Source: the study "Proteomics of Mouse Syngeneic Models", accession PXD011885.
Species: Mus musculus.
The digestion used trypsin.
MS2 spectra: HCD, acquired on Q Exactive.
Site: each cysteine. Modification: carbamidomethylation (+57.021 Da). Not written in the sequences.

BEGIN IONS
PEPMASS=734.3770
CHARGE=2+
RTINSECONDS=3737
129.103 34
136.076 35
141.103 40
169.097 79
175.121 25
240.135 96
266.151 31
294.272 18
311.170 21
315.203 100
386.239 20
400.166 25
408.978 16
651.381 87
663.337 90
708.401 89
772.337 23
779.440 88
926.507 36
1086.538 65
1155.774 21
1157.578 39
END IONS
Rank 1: AAPAACFAGPPAAPAK, probability 99%
Mods: only the fixed ones; Molecular formula: C66H102N18O18S; Monoisotopic mass: 1466.7340 Da; Error: +3.7 ppm; Explained intensity: 87%; Backbone bonds with an ion: 10 of 15; Protein match: CCAAT/enhancer-binding protein beta (Cebpb, P28033); Location: 196-211; Organism: Mus musculus; Neutral mass: 1466.739 Da; Order taken from the database: P10-A12, P14-K16
Peak identities: 315.203 (y3), 386.239 (y4), 651.381 (y7), 708.401 (y8), 779.440 (y9), 926.507 (y10), 1086.538 (y11), 1157.578 (y12), 663.337 (y14 2+), 240.135 (b3), 311.170 (b4), 129.103 (y1-H2O), 141.103 (int AP-CO), 169.097 (int AP), 266.151 (int PPA), 400.166 (int PAAC)